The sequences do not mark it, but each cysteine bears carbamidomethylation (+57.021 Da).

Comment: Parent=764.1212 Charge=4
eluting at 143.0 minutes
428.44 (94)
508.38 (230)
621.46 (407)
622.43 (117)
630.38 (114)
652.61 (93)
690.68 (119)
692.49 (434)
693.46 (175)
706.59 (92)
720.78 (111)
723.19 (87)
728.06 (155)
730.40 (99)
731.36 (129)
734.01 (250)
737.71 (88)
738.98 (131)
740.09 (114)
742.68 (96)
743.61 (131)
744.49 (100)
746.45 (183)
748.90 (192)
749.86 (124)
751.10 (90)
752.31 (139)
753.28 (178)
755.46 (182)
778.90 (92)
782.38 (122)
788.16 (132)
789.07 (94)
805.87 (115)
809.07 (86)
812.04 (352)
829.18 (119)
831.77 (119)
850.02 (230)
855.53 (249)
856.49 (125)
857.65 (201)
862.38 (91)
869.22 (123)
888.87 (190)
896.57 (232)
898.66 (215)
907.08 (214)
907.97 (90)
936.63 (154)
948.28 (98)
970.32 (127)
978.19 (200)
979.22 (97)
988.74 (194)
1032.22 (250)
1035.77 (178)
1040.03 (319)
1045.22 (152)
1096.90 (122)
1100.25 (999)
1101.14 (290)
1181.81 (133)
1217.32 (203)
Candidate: SKWN(+0.98)ITMESYVVHTNYDEYAIFLTK
Chance of being right: 85%
PTMs: deamidation on N4
Molecular formula: C141H205N31O43S
Error: +0.9 ppm
Backbone bonds with an ion: 14 of 24
Neutral mass: 3052.456 Da
Order taken from the database: S1-I5, V12-N15, F22-K25
Explained peaks: 1100.25 [b18^2]; 692.49 [y6]; 621.46 [y5]; 812.04 [b20^3]; 1032.22 [y17^2]; 855.53 [y7]; 896.57 [b15^2]; 508.38 [y4]; 907.08 [y15^2]; 1217.32 [b20^2]; 857.65 [y14^2]; 978.19 [b16^2]; 988.74 [y16^2]; 1035.77 [b17^2]; 693.46 [y6 13C]; 1181.81 [b19^2]; 731.36 [b6]; 856.49 [y7 13C]; 1096.90 [y18^2]; 622.43 [y5 13C]; 630.38 [b5]; 862.38 [b7]

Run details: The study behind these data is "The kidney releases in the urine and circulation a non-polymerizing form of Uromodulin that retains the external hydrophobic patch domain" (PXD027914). Organism: Homo sapiens. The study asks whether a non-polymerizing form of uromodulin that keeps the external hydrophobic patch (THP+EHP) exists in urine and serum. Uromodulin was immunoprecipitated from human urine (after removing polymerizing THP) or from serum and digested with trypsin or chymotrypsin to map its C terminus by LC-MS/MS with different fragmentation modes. The sample: method: Orbitrap Fusion Lumos, trypsin digest, CID. The digesting enzyme was trypsin. Fragmentation was carried out by CID. Fragment tolerance: 0.5 m/z.